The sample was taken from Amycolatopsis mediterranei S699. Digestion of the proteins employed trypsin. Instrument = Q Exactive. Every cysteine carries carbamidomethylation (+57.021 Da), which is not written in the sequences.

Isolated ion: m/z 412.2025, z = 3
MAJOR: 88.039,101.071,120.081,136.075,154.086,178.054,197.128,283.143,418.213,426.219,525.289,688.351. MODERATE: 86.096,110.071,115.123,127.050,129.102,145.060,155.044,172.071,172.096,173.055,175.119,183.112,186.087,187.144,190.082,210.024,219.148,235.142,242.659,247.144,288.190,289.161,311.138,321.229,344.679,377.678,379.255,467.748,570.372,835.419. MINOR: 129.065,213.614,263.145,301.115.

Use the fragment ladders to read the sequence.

The precursor sits at m/z 412.2025 with charge 3+, so the neutral mass is 1233.586 Da.

Series: y; read from: C-terminus; start: water plus a proton (19.018):
y1 175.119: +156.101 = R
y2 289.161: +114.042 = N
y3 426.219: +137.058 = H
y4 525.289: +99.070 = V
y5 688.351: +163.062 = Y
y6 835.419: +147.068 = F
Intact peptide (MH+) less the final y ion: 399.17 = a gap, not read here

b-ion series, N-terminus onward, starting at 1.007 (a proton):
b2 173.055: +172.048 = possibly D + G (order not shown)
b3 301.115: +128.060 = Q

Across the two ladders, b 301.115 to the complement of y 835.419: 99.07 = V

Combined: (172.048 Da)QVFYVHNR. These steps give only the mass of each gap.

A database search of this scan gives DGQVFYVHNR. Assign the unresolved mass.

Gap 172.048 -> DG (172.048)
Calculated mass 1233.589 Da; observed 1233.586 Da.

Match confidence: 99%
Peaks accounted for:
- a1, 88.039
- imm. Q, 101.071
- imm. H, 110.071
- imm. F, 120.081
- imm. Y, 136.075
- a2, 145.060
- b2-18, 155.044
- b2, 173.055
- y1, 175.119
- GQ internal, 186.087
- y3^2, 213.614
- VF-28 internal, 219.148
- VF internal, 247.144
- y4^2, 263.145
- FY-28 internal, 283.143
- y2, 289.161
- b3, 301.115
- FY internal, 311.138
- y5^2, 344.679
- y6^2, 418.213
- y3, 426.219
- y7^2, 467.748
- y4, 525.289
- y5, 688.351
- y6, 835.419